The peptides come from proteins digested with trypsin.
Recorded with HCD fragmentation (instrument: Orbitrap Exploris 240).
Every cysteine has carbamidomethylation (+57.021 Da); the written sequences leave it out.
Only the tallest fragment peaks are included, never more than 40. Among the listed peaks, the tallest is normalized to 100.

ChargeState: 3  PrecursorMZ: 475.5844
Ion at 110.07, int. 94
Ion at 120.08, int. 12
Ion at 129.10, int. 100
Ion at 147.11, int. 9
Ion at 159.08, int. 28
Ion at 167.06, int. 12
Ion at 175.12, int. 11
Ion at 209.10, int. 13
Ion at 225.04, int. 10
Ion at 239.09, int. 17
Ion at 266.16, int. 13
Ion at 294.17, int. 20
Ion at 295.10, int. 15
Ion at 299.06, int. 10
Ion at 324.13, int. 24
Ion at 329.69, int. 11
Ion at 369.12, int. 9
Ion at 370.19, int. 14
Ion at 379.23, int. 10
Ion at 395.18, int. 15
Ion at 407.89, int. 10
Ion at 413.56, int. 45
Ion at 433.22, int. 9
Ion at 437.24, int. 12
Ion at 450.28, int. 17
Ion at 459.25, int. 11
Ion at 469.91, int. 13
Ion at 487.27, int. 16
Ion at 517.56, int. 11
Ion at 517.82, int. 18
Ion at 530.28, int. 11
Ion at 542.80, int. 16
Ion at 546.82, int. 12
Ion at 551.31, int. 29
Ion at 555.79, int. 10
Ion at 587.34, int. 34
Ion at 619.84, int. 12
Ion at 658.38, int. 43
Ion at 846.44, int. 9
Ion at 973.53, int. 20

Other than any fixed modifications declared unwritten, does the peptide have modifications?
No, nothing to report.

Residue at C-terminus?
Lysine [K].

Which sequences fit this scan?
DAHKSEVAHRFK - almost certain

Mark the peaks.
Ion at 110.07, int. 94 immonium H
Ion at 120.08, int. 12 immonium F
Ion at 129.10, int. 100 y1-H2O
Ion at 147.11, int. 9 y1
Ion at 159.08, int. 28 a2
Ion at 167.06, int. 12 ?
Ion at 175.12, int. 11 ?
Ion at 209.10, int. 13 internal-AH
Ion at 225.04, int. 10 ?
Ion at 239.09, int. 17 ?
Ion at 266.16, int. 13 internal-HK
Ion at 294.17, int. 20 y4^2
Ion at 295.10, int. 15 ?
Ion at 299.06, int. 10 ?
Ion at 324.13, int. 24 b3
Ion at 329.69, int. 11 y5^2
Ion at 369.12, int. 9 ?
Ion at 370.19, int. 14 ?
Ion at 379.23, int. 10 y6^2
Ion at 395.18, int. 15 ?
Ion at 407.89, int. 10 ?
Ion at 413.56, int. 45 y10^3
Ion at 433.22, int. 9 ?
Ion at 437.24, int. 12 y11^3
Ion at 450.28, int. 17 y3
Ion at 459.25, int. 11 ?
Ion at 469.91, int. 13 precursor-NH3^3
Ion at 487.27, int. 16 y8^2
Ion at 517.56, int. 11 ?
Ion at 517.82, int. 18 ?
Ion at 530.28, int. 11 ?
Ion at 542.80, int. 16 y9-NH3^2
Ion at 546.82, int. 12 ?
Ion at 551.31, int. 29 y9^2
Ion at 555.79, int. 10 ?
Ion at 587.34, int. 34 y4
Ion at 619.84, int. 12 y10^2
Ion at 658.38, int. 43 y5
Ion at 846.44, int. 9 ?
Ion at 973.53, int. 20 y8